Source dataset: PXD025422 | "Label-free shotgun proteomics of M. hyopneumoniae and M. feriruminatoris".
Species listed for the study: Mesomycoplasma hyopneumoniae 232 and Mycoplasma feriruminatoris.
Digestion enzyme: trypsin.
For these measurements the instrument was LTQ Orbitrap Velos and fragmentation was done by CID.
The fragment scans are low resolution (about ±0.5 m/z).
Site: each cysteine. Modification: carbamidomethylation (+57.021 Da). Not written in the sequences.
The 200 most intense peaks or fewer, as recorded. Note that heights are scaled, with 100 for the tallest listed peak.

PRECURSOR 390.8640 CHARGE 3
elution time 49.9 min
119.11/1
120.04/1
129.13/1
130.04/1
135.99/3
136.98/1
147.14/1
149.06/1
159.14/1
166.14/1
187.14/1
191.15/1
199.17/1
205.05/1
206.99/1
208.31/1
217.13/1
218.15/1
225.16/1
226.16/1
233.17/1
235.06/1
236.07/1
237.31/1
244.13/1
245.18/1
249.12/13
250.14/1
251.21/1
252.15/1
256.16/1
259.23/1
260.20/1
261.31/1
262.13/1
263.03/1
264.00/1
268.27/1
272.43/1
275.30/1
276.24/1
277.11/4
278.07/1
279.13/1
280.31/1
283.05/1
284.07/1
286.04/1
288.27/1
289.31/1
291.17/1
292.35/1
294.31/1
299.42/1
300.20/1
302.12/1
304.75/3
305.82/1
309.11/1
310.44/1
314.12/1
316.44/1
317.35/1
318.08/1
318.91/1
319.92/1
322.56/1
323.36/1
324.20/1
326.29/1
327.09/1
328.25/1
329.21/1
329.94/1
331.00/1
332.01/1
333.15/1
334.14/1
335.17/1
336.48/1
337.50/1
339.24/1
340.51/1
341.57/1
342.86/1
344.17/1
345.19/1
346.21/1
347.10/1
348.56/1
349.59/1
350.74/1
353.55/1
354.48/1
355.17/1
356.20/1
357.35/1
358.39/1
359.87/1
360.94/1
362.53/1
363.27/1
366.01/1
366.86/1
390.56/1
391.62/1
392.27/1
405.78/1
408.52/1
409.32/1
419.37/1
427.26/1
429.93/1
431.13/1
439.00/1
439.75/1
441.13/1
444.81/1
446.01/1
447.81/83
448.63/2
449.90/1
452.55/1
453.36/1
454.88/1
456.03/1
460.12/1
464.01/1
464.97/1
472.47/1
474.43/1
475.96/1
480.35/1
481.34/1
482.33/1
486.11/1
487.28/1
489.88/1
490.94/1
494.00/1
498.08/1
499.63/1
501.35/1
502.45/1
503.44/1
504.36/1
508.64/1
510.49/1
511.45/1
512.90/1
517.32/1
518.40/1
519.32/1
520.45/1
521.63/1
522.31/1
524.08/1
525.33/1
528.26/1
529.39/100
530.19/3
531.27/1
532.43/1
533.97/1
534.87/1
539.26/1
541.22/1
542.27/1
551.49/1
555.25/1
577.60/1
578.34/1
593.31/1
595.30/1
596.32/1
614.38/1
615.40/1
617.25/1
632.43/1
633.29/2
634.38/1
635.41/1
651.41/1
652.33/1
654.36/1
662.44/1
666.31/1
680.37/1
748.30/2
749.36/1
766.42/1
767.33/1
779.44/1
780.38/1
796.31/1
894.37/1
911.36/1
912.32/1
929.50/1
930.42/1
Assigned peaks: 447.81 -> y7++; 529.39 -> y8++ +Y; 277.11 -> b2+ +IY; 249.12 -> a2+; 135.99 -> imm. Y
Plausible peptides:
  IYDFDRVDK - secure
Monoisotopic mass: 1169.5717 Da
Mass error: -1.3 ppm
Cleavages seen: 2 of 8
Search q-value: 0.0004
Precursor neutral mass: 1169.570 Da
Order taken from the database: D3-K9